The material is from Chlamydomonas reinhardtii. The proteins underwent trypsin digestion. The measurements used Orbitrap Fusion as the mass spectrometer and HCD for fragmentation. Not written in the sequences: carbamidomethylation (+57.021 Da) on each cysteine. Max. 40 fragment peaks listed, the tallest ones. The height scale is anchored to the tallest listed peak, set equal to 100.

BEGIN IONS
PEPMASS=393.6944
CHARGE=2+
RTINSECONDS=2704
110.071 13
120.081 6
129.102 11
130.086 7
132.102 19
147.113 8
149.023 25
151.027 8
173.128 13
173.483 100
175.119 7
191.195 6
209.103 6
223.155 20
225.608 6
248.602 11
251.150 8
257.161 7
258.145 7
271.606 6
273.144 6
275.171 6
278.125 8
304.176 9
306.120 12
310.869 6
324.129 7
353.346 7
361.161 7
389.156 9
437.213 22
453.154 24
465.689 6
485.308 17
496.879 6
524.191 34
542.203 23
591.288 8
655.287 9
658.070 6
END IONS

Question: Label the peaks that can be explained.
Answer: y1 132.102, b3 324.129, b5 542.203, b5²⁺ 271.606, b6 655.287, b3-H2O 306.120, b4-H2O 453.154, b5-H2O 524.191, b6-CH4SO 591.288, imm(H) 110.071

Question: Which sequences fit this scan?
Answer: EGHM[Oxidation]ALL, highly likely

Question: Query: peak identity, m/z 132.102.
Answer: It is y1 at m/z 132.102: the last residue (L), charge 1+.

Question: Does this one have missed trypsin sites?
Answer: Count: 0.